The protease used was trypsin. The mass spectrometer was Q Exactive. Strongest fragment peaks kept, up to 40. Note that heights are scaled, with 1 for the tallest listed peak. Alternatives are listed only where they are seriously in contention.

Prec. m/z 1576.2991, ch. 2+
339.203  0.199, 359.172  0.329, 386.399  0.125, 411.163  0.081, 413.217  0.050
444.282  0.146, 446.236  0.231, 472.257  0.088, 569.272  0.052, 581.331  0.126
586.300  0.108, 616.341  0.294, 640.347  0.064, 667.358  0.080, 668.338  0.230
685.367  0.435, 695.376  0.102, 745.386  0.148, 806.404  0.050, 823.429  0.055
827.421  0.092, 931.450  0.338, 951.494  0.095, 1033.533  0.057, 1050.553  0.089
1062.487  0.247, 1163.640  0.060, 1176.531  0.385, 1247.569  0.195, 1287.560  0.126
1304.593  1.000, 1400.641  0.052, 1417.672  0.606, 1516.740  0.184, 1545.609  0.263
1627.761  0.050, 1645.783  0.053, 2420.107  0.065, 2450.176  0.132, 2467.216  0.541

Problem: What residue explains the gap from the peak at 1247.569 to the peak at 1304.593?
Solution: The spacing of 57.024 matches glycine (G), whose residue mass is 57.021.

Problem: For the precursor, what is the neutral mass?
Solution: 3150.584 Da [(m/z − 1.00728) × 2].

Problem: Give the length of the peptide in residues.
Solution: Residue count: 29.

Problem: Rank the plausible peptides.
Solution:
  TAWLNVPLQLENQQVIGANMGEEGINQGK (0.99)

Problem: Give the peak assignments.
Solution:
1304.593 → y13
1417.672 → y14
2467.216 → y23
685.367 → b6
1176.531 → y11
931.450 → y9
359.172 → b3
616.341 → y6
1062.487 → y10
446.236 → y4
668.338 → b6-17
339.203 → internal PLQ
1247.569 → y12
1516.740 → y15
745.386 → y7
2450.176 → y23-17
581.331 → internal PLQLE
1287.560 → y13-17
586.300 → b5
695.376 → internal PLQLEN
472.257 → b4
667.358 → b6-18
569.272 → b5-17
1400.641 → y14-17
1627.761 → y16-17
413.217 → internal GINQ

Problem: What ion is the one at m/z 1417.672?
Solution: Ion y14 is the peak at m/z 1417.672: the last 14 residues (IGANMGEEGINQGK), charge 1+.